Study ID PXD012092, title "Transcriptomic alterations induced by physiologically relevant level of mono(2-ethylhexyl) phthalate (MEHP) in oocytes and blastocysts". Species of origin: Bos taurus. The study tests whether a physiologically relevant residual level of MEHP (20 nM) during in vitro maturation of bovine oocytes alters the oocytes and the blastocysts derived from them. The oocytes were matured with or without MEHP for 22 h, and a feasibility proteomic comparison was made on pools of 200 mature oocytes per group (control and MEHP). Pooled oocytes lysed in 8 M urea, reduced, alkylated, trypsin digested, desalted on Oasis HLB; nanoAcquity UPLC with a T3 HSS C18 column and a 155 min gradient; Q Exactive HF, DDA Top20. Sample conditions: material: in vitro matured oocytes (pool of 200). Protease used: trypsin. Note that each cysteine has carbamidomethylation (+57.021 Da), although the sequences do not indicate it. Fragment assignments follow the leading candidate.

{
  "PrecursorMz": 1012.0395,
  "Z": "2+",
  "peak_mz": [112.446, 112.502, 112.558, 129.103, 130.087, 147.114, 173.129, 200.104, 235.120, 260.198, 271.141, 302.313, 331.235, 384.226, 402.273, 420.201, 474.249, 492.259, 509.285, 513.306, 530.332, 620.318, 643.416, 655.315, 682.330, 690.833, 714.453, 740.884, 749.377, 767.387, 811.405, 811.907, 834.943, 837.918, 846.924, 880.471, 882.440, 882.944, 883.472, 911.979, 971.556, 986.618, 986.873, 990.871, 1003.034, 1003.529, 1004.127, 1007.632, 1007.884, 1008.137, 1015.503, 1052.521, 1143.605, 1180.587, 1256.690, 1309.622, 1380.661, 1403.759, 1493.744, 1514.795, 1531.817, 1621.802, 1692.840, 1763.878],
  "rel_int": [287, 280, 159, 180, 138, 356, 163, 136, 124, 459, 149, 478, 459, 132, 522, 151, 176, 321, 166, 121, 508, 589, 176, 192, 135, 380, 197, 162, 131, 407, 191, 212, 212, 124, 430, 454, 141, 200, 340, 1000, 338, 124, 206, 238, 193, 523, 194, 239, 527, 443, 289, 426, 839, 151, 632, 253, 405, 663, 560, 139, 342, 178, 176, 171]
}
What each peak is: 129.103: y1-18 | 130.087: y1-17 | 147.114: y1 | 173.129: a2 | 200.104: int QA | 235.120: int PH | 260.198: y2 | 271.141: int QAA | 331.235: y3 | 384.226: int AIQA | 402.273: y4 | 420.201: int GPHQ | 474.249: b5-18 | 492.259: b5 | 513.306: y5-17 | 530.332: y5 | 620.318: b6 | 643.416: y6 | 655.315: b12^2 | 690.833: b13^2 | 714.453: y7 | 749.377: b7-18 | 767.387: b7 | 811.405: b15^2 | 811.907: b15^2 isotope | 834.943: y15^2 | 837.918: b16-18^2 | 846.924: b16^2 | 880.471: b8 | 882.440: b17^2 | 882.944: b17^2 isotope | 883.472: y16^2 | 911.979: y17^2 | 971.556: y9 | 1003.034: precursor-18^2 | 1003.529: precursor-17^2 | 1052.521: b10 | 1143.605: y11 | 1180.587: b11 | 1256.690: y12 | 1309.622: b12 | 1380.661: b13 | 1403.759: y13 | 1493.744: b14 | 1514.795: y14-17 | 1531.817: y14 | 1621.802: b15 | 1692.840: b16 | 1763.878: b17
Peptide: TVGPHQFLGDQEAIQAAIK
Match confidence: 99%
Modified residues: none
Intensity explained: 80%
Cleavages seen: 16 of 18
Measured neutral mass: 2022.064 Da
Residues whose order the peaks leave open: T1-V2, G9-D10